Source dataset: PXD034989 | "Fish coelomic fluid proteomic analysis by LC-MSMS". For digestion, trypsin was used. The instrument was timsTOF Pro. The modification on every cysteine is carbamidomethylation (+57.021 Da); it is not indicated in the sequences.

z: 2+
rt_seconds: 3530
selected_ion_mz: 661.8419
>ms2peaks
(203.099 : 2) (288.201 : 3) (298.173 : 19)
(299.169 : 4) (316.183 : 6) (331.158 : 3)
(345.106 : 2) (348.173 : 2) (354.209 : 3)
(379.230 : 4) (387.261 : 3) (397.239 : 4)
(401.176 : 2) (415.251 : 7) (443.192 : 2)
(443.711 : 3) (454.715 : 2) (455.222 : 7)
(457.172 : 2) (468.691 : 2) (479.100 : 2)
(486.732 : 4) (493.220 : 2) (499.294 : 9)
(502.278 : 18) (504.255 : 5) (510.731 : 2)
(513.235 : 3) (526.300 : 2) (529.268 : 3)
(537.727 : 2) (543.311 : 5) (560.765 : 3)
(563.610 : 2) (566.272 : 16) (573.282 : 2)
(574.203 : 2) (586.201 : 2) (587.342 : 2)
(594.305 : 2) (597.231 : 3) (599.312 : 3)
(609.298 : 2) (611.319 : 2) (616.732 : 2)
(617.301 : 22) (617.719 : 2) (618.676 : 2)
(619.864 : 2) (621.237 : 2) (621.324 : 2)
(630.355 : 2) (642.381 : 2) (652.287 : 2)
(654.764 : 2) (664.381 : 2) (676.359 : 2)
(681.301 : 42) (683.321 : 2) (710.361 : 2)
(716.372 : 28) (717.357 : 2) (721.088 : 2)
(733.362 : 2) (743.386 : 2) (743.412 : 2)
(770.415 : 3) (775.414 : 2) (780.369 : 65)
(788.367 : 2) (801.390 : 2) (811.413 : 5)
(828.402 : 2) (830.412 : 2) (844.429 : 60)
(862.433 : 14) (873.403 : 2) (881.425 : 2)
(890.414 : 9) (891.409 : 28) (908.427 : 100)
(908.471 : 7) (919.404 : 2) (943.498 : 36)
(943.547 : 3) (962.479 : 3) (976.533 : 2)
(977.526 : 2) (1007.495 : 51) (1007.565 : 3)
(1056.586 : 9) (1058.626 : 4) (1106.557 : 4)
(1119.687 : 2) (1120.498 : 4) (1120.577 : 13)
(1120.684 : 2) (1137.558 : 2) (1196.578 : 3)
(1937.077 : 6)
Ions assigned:
b2	203.099
y2	288.201
b3-18	298.173
b3	316.183
b4-18	397.239
b4	415.251
y7^2	454.715
y4-64	502.278
y8^2	504.255
b5	543.311
y4	566.272
y10^2	611.319
y5-64	617.301
b6	642.381
y5	681.301
y6-64	716.372
y6	780.369
y7-64	844.429
y7-18	890.414
y7-17	891.409
y7	908.427
y8-64	943.498
y8	1007.495
y9-64	1056.586
y9	1120.577
Best hit: TTIVQVDMM(+15.99)IR
ID confidence: weak
Alternative assignments: TTIVQVDM(+15.99)MIR [weak]
Too few site-determining ions to place the modification firmly.